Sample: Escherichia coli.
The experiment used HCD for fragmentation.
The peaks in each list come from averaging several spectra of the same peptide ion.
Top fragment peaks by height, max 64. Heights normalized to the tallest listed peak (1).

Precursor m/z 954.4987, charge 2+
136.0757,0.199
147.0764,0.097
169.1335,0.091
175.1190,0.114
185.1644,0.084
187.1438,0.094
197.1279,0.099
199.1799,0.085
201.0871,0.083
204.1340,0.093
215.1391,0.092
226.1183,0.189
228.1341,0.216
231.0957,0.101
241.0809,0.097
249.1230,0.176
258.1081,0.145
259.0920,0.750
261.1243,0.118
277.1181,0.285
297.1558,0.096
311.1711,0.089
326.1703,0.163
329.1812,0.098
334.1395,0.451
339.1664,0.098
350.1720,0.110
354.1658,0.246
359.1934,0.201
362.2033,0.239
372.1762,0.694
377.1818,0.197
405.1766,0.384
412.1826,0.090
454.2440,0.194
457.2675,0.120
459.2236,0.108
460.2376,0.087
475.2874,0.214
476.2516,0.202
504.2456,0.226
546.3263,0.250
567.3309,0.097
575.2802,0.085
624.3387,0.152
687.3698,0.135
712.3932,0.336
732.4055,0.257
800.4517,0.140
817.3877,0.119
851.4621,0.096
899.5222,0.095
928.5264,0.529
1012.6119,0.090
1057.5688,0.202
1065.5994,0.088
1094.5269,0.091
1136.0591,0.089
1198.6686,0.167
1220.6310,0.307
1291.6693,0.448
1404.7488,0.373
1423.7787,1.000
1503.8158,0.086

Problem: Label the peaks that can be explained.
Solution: 204.1340 y(2); 362.2033 y(4); 475.2874 y(5); 546.3263 y(6); 732.4055 y(7); 928.5264 y(9); 1057.5688 y(10); 1220.6310 y(11); 1291.6693 y(12); 1404.7488 y(13); 1503.8158 y(14); 277.1181 b(2); 334.1395 b(3); 405.1766 b(4); 504.2456 b(5); 249.1230 a(2); 377.1818 a(4); 476.2516 a(5); 228.1341 internal-GAV; 258.1081 internal-EGA; 326.1703 internal-EPV; 329.1812 internal-IGTG; 454.2440 internal-PVWA; 567.3309 internal-PVWAI; 136.0757 imm. Y

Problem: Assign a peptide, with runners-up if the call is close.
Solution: FEGAVIAYEPVWAIGTGK
Confidence in the match: very strong

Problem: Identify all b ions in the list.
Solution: b2, b3, b4 and b5.

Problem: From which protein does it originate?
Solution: Triosephosphate isomerase (tpiA, P0A858), residues 159 to 176.